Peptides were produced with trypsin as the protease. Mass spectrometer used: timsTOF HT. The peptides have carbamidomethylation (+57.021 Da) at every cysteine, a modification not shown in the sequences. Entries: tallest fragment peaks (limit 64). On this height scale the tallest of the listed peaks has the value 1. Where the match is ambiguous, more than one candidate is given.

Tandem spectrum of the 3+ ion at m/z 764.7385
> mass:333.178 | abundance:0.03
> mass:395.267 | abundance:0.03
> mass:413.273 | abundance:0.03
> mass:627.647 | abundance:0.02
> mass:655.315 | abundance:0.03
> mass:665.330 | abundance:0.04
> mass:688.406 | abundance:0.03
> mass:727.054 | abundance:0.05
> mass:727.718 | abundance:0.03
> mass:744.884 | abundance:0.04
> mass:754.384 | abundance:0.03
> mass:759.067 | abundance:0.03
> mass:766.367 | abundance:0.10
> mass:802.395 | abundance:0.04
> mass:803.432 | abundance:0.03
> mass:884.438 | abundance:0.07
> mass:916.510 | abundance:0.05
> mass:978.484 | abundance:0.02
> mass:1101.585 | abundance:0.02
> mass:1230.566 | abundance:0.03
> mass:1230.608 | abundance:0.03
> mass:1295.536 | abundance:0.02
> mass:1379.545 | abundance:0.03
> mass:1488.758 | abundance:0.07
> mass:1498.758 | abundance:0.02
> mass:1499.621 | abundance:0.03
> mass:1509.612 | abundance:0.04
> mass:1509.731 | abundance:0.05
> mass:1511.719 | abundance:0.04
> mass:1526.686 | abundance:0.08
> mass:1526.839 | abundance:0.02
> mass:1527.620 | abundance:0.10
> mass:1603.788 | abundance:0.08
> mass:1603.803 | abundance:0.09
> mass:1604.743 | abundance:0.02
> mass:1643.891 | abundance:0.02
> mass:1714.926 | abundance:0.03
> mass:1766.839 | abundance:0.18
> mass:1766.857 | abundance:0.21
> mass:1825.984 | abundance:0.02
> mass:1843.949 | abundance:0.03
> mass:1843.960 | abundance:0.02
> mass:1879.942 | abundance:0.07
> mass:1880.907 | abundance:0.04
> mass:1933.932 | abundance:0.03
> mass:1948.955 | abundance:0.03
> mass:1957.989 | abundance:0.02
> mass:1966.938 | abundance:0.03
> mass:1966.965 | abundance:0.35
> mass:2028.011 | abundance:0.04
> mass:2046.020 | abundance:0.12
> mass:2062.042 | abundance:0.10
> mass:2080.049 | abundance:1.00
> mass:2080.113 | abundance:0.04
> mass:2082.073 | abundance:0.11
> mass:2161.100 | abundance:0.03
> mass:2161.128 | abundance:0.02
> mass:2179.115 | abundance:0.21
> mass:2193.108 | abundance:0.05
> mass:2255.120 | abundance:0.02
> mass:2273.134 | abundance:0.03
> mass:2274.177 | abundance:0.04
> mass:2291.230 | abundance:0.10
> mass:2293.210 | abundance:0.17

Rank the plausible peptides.
IVLSLYN(deam)EKEADLDKNIGEK
Confidence: near certain

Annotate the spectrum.
ion	m/z
y3	333.178
y6	688.406
y7	803.432
y8	916.510
y13	1488.758
y13++	744.884
y14	1603.788
y14++	802.395
y15	1766.839
y16	1879.942
y17	1966.965
y18	2080.049
y19	2179.115
b4	413.273
y17-H2O	1948.955
y18-H2O	2062.042
y19-H2O	2161.100
b4-H2O	395.267
precursor-NH3+++	759.067